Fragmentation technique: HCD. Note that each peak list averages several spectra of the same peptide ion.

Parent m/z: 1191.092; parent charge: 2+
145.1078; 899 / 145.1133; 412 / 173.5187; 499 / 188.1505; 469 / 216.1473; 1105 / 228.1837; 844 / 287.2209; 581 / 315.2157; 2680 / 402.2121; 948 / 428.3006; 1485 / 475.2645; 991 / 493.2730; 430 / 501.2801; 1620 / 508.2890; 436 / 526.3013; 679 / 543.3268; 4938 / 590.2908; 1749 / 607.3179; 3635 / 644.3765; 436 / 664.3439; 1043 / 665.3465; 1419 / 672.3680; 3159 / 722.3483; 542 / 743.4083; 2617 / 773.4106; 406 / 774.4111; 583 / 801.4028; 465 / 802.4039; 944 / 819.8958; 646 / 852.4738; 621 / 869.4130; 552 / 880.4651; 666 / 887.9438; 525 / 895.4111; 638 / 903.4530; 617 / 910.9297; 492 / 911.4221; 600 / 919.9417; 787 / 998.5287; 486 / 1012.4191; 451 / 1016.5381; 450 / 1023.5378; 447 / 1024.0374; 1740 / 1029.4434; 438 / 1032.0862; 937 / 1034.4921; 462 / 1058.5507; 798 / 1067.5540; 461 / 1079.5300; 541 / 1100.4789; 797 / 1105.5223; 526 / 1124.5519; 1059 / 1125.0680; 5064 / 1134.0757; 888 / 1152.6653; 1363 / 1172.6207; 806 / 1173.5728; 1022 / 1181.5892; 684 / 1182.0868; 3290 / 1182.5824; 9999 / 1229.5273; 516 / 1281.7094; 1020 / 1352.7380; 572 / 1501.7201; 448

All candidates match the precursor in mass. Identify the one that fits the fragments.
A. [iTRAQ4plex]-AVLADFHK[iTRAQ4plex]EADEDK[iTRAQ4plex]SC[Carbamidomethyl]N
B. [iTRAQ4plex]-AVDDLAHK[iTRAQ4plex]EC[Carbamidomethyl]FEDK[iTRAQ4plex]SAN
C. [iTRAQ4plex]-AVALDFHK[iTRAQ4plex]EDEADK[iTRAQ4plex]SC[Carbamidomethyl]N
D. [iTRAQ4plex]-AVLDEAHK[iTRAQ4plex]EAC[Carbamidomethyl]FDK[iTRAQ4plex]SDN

D, namely [iTRAQ4plex]-AVLDEAHK[iTRAQ4plex]EAC[Carbamidomethyl]FDK[iTRAQ4plex]SDN. Matched b and y ion counts: 5 for A, 3 for B, 3 for C and 23 for D.

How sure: 0.99
Ions assigned: 607.3179: y4, 722.3483: y5, 869.4130: y6, 1029.4434: y7, 1100.4789: y8, 1229.5273: y9, 1501.7201: y10, 819.8958: y11^2+, 919.9417: y13^2+, 216.1473: b1, 315.2157: b2, 428.3006: b3, 543.3268: b4, 672.3680: b5, 743.4083: b6, 880.4651: b7, 1152.6653: b8, 1281.7094: b9, 1352.7380: b10, 887.9438: b13^2+, 1024.0374: b14^2+, 1067.5540: b15^2+, 1125.0680: b16^2+, 590.2908: y4-NH3, 1012.4191: y7-NH3, 910.9297: y13-H2O^2+, 911.4221: y13-NH3^2+, 1058.5507: b15-H2O^2+, 188.1505: a1, 287.2209: a2, 644.3765: a5, 852.4738: a7, 1182.0868: precursor-H2O^2+, 1182.5824: precursor-NH3^2+, 475.2645: internal DK[iTRAQ4plex]S, 145.1078: whole tag